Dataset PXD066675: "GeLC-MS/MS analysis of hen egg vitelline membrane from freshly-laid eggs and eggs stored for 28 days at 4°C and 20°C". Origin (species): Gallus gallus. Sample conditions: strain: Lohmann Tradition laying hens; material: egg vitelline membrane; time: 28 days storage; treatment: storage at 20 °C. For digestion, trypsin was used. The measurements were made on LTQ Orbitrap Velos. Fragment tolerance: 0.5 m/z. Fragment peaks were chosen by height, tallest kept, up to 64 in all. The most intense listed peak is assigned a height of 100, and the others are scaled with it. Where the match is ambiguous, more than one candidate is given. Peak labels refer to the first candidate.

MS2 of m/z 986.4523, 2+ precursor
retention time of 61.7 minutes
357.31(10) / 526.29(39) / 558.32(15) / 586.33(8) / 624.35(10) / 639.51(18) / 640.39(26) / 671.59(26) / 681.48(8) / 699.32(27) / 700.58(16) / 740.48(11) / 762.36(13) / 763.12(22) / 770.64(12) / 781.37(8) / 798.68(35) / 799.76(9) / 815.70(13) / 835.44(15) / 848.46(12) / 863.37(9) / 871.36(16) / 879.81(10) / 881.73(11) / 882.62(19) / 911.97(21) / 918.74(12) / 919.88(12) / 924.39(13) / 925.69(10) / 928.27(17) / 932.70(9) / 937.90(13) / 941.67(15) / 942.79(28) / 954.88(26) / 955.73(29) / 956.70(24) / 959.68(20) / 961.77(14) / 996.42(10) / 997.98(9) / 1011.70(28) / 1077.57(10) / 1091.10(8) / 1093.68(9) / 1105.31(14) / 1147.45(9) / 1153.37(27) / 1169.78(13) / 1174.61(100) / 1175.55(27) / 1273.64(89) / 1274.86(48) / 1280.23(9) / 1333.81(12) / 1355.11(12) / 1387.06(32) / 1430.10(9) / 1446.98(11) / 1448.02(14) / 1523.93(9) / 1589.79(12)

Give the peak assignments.
y4 = 526.29, y5 +I = 639.51, y7 +NE = 882.62, y8 +E = 1011.70, y9 +Y = 1174.61, y10 +V = 1273.64, y11 +I = 1387.06, y12 +H = 1523.93, b5 = 586.33, b6 +I = 699.32, b7 +V = 798.68, b8 +Y = 961.77, b11 +ENE = 1333.81, b12 +I = 1446.98, b6-H2O = 681.48, a5 = 558.32, a6 = 671.59, a7 = 770.64, b7 isotope = 799.76, y9 isotope = 1175.55

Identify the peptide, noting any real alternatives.
FEGDHIVYENEISYEK - almost certain

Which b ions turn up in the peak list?
b5, b6, b7, b8, b11 and b12.

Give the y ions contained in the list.
y4, y5, y7, y8, y9, y10, y11 and y12.